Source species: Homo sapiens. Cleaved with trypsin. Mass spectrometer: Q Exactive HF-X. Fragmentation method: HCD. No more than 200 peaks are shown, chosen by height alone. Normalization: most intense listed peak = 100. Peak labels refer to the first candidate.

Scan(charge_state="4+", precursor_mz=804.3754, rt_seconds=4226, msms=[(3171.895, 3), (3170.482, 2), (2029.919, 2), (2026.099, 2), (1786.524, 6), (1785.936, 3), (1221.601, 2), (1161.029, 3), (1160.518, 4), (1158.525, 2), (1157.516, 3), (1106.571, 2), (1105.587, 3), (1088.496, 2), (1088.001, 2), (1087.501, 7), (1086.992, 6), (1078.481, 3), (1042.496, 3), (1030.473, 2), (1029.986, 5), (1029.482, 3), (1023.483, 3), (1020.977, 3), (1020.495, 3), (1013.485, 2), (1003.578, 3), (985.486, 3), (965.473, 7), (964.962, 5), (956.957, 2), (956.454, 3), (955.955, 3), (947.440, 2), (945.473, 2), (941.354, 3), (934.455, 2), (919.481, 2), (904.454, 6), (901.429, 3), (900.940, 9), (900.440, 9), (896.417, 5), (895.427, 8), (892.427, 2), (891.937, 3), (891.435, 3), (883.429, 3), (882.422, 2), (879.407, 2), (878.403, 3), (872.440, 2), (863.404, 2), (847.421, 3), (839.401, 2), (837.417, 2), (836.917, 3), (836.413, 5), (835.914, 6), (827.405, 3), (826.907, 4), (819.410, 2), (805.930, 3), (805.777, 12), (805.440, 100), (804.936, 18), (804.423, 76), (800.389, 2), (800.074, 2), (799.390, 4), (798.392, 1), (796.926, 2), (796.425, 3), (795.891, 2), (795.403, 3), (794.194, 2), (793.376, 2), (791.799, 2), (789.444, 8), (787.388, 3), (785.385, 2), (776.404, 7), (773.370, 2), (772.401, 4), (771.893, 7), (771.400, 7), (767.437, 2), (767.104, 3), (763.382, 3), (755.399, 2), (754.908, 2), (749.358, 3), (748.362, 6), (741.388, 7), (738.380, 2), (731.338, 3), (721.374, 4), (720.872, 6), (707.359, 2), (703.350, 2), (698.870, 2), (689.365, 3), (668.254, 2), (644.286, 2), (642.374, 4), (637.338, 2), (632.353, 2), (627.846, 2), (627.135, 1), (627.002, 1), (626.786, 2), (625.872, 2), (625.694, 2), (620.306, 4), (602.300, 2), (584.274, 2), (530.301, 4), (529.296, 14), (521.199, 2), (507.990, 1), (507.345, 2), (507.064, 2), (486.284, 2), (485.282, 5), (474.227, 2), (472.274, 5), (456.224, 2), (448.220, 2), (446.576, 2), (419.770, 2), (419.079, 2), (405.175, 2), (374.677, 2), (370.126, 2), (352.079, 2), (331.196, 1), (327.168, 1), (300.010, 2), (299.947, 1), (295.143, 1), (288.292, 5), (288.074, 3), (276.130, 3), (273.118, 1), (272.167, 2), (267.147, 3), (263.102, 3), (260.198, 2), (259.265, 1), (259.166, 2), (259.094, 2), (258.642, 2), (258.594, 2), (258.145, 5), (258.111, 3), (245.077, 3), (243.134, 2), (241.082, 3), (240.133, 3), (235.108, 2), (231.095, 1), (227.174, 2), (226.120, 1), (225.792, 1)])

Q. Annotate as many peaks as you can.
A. 472.274 y4, 529.296 y5, 642.374 y6, 789.444 y7, 1003.578 y9, 627.846 y11 2+, 720.872 y13 2+, 771.400 y14 2+, 835.914 y15 2+, 900.440 y16 2+, 964.962 y17 2+, 1029.482 y18 2+, 1086.992 y19 2+, 1160.518 y20 2+, 620.306 b5, 748.362 b6, 374.677 b6 2+, 895.427 b7, 448.220 b7 2+, 1042.496 b8, 1157.516 b9, 947.440 b24 3+, 1023.483 b26 3+, 258.145 y2-H2O, 826.907 y15-H2O 2+, 891.435 y16-H2O 2+, 955.955 y17-H2O 2+, 1020.495 y18-H2O 2+, 1020.977 y18-NH3 2+, 1078.481 y19-NH3 2+, 327.168 b3-NH3, 602.300 b5-H2O, 731.338 b6-NH3, 878.403 b7-NH3, 231.095 int. ET, 235.108 int. FD-CO, 241.082 int. EE-H2O, 245.077 int. DE, 259.094 int. EE, 263.102 int. FD, 267.147 int. FF-CO, 295.143 int. FF, 405.175 int. QEF, 530.301 y5 isotope, 721.374 y13 2+ isotope, 827.405 y15-H2O 2+ isotope, 836.413 y15 2+ isotope, 836.917 y15 2+ 2nd isotope, 837.417 y15 2+ 3rd isotope, 879.407 b7-NH3 isotope, 891.937 y16-H2O 2+ isotope, 900.940 y16 2+ isotope, 956.454 y17-H2O 2+ isotope, 956.957 y17-H2O 2+ 2nd isotope, 965.473 y17 2+ isotope, 1029.986 y18 2+ isotope, 1087.501 y19 2+ isotope, 1088.001 y19 2+ 2nd isotope, 1088.496 y19 2+ 3rd isotope, 1158.525 b9 isotope, 1161.029 y20 2+ isotope

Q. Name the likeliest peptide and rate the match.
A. SKQEFQFFDEEEETGENHTIFIGPVEK (prob. 0.99)

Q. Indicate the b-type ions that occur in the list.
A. b5, b6, b7, b8, b9, b24 and b26.

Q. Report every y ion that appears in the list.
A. y4, y5, y6, y7, y9, y11, y13, y14, y15, y16, y17, y18, y19 and y20.